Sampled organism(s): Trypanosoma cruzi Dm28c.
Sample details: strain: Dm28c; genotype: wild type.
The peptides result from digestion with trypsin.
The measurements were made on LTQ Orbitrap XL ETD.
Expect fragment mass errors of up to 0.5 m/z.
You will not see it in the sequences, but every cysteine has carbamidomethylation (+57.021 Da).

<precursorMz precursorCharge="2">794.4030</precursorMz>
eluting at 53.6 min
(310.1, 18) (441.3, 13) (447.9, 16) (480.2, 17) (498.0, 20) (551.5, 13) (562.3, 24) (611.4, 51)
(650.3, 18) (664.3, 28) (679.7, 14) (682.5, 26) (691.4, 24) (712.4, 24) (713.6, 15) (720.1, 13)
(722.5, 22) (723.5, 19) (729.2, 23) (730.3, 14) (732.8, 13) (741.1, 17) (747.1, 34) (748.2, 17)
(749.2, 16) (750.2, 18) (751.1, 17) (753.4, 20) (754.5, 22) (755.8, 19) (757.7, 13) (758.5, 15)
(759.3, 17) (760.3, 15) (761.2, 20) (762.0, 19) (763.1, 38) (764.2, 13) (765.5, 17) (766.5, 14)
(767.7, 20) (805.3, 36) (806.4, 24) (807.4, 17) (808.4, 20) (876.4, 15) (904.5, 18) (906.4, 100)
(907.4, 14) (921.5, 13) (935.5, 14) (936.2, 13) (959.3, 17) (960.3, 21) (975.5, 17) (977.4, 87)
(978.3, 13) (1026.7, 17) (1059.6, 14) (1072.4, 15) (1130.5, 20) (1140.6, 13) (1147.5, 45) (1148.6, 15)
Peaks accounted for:
- 562.3: y5
- 691.4: y6
- 805.3: y7
- 906.4: y8
- 977.4: y9
- 1147.5: y11
- 441.3: b4
- 611.4: b6
- 682.5: b7
- 1026.7: b10
- 1140.6: b11
- 310.1: b3-H2O
- 480.2: b5-H2O
- 765.5: b8-H2O
- 806.4: y7 isotope
- 907.4: y8 isotope
- 978.3: y9 isotope
- 1148.6: y11 isotope
Best match: [Acetyl]-LTAIGLATNENGESR
Probability: 0.85
Modifications: acetylation on the N-terminus | Molecular formula: C65H110N20O26 | Monoisotopic mass: 1586.7900 Da | Error: +0.9 ppm | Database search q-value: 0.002 | Protein: Polyadenylate-binding protein (TCDM_00069, V5DUJ1) | Residues: 122-136 | Observed mass: 1586.791 Da | Order taken from the database: L1-I4, G5-L6, G12-R15